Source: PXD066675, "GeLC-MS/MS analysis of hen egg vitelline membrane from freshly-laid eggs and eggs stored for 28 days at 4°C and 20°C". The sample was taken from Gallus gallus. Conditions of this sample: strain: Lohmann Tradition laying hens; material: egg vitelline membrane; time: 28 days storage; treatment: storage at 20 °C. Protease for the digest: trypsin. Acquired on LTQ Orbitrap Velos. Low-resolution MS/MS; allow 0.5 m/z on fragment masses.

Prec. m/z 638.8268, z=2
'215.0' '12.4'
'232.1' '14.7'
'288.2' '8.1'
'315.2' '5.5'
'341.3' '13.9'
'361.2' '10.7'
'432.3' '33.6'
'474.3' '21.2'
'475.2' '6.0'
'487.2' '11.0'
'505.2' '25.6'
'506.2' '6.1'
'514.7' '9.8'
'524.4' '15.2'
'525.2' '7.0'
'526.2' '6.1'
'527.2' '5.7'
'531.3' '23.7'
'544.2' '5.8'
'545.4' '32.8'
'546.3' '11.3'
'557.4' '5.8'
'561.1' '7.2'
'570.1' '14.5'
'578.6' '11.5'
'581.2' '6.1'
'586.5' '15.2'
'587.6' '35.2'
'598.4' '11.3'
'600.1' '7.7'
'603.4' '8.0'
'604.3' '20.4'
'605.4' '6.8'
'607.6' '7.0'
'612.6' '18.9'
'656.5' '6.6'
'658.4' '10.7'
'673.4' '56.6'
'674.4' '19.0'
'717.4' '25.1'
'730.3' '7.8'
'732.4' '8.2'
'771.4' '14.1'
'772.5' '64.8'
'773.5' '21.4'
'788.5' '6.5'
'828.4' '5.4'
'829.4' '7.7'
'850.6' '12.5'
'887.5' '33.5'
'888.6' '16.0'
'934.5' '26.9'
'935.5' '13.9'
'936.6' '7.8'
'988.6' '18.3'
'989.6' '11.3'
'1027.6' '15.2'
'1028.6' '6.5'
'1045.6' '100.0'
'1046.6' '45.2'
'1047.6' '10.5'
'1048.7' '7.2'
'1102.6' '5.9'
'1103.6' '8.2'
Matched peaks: 288.2 [y2], 474.3 [y3], 545.4 [y4], 673.4 [y5], 772.5 [y6], 887.5 [y7], 988.6 [y8], 1045.6 [y9], 587.6 [y10(2+)], 232.1 [b2], 505.2 [b5], 604.3 [b6], 732.4 [b7], 1102.6 [b10], 656.5 [y5-NH3], 487.2 [b5-H2O], 475.2 [y3 M+1], 506.2 [b5 M+1], 546.3 [y4 M+1], 605.4 [b6 M+1], 674.4 [y5 M+1], 773.5 [y6 M+1], 888.6 [y7 M+1], 1046.6 [y9 M+1]
Call: CKGTDVQAWIR
Confidence: 0.99
Also possible: none in contention
Modified residues: none; Chemical formula: C55H89N17O16S; Calculated mass: 1275.6394 Da; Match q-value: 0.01; Species: Gallus gallus; Neutral mass: 1275.639 Da; Order not fixed by the main ion series: none